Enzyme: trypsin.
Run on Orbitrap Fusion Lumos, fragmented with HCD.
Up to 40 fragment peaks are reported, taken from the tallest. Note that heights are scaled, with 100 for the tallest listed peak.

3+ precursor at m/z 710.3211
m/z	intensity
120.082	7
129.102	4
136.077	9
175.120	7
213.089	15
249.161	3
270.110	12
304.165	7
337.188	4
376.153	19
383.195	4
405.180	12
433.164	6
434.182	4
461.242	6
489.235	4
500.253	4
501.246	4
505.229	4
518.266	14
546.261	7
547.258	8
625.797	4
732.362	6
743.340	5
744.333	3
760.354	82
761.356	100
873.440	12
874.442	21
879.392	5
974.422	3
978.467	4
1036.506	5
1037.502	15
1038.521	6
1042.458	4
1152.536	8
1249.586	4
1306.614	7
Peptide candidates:
1. EKNPNDEFIYM[Oxidation]NLNDEK (prob. 90%)
Formula: C91H137N23O34S; Monoisotopic mass: 2127.9419 Da; Matched intensity: 13%; Bonds covered: 5 of 16
Ion assignments:
120.082	7	imm F
129.102	4	y1-18
136.077	9	imm Y
175.120	7	?
213.089	15	?
249.161	3	?
270.110	12	?
304.165	7	?
337.188	4	?
376.153	19	?
383.195	4	?
405.180	12	b7-18^2
433.164	6	?
434.182	4	?
461.242	6	?
489.235	4	?
500.253	4	?
501.246	4	?
505.229	4	y4
518.266	14	?
546.261	7	?
547.258	8	?
625.797	4	b10^2
732.362	6	y6
743.340	5	?
744.333	3	?
760.354	82	?
761.356	100	?
873.440	12	?
874.442	21	?
879.392	5	y7
974.422	3	b8
978.467	4	?
1036.506	5	?
1037.502	15	?
1038.521	6	?
1042.458	4	y8
1152.536	8	?
1249.586	4	?
1306.614	7	?